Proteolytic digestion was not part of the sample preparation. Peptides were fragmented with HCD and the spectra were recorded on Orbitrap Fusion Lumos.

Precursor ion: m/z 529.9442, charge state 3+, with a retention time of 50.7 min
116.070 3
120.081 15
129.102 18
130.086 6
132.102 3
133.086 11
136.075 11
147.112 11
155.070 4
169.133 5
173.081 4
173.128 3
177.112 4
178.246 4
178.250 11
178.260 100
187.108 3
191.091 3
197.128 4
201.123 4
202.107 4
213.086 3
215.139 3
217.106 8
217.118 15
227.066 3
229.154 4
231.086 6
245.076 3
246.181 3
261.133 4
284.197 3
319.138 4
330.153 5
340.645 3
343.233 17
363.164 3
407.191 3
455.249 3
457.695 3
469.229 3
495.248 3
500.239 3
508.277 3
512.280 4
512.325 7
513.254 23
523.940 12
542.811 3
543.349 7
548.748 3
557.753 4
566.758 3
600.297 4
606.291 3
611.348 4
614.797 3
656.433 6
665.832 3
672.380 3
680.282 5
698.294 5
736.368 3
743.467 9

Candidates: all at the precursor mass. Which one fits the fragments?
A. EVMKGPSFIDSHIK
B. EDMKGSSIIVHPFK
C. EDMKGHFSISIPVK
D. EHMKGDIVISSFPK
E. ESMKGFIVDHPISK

C

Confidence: 0.99
Explained peaks:
* 120.081 = imm F
* 129.102 = y1-H2O+
* 130.086 = y1-NH3+
* 147.112 = y1+
* 227.066 = b2-H2O+
* 229.154 = y2-NH3+
* 245.076 = b2+
* 246.181 = y2+
* 340.645 = b6-H2O++
* 343.233 = y3+
* 457.695 = b8-H2O++
* 523.940 = precursor-H2O+++
* 542.811 = y10++
* 543.349 = y5+
* 557.753 = b10-H2O++
* 566.758 = b10++
* 656.433 = y6+
* 672.380 = y12++
* 680.282 = b6-H2O+
* 698.294 = b6+
* 743.467 = y7+